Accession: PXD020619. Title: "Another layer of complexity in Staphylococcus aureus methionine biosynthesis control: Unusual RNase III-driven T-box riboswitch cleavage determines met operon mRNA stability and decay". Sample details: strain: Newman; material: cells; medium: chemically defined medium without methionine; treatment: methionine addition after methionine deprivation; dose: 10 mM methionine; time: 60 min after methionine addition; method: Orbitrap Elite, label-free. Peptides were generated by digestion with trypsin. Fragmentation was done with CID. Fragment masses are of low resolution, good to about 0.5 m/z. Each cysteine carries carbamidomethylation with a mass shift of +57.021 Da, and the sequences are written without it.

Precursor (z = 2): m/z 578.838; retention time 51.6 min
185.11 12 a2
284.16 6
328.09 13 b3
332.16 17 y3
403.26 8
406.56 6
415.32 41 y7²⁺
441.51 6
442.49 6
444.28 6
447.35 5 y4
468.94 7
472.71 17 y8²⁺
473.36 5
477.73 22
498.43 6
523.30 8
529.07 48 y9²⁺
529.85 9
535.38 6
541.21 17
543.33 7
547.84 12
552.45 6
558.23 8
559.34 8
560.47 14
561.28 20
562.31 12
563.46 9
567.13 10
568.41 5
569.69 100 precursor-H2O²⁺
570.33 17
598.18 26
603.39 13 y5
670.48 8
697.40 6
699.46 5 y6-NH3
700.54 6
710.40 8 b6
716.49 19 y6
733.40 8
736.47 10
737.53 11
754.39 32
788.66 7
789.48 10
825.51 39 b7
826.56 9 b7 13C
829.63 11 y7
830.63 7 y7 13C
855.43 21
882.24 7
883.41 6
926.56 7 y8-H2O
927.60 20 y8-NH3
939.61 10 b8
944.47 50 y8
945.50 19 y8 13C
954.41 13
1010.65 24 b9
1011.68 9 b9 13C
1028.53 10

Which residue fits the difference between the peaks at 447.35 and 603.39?
Gap: 156.04 | Match: arginine (R) | Residue mass: 156.10

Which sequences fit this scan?
VIDLLRDNAK (firm)

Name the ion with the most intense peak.
Identity of m/z 569.69: precursor-H2O²⁺ - the whole peptide after loss of water.

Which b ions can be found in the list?
b3, b6, b7, b8 and b9.

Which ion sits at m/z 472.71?
The identity of the m/z 472.71 peak is y8²⁺: the last 8 residues (DLLRDNAK), charge 2+.

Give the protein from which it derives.
Trigger factor (tig, A6QHK9), residues 416 to 425.